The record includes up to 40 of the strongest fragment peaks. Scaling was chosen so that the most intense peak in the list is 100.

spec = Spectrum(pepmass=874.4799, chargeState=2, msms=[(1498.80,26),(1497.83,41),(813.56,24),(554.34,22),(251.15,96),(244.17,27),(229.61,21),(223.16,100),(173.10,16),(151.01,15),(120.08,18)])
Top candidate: HLPDVQPFLFPVNPK (prob. 0.60)
Measured neutral mass: 1746.945 Da
Identified fragments: Imm-F 120.08, a2 223.16, y2 244.17, b2 251.15, y5 554.34, y13 1497.83

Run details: Species listed for the study: Spodoptera frugiperda and Trichoplusia ni. Recorded for this sample: strain: High Five; material: cells; extract: tryptic peptides, high pH reversed-phase prefractionated; method: MaxQuant Andromeda peak list, HCD FTMS. Proteins were proteolysed with trypsin. Peaks come from MaxQuant's processed lists, in which most multiply charged fragments are given as 1+.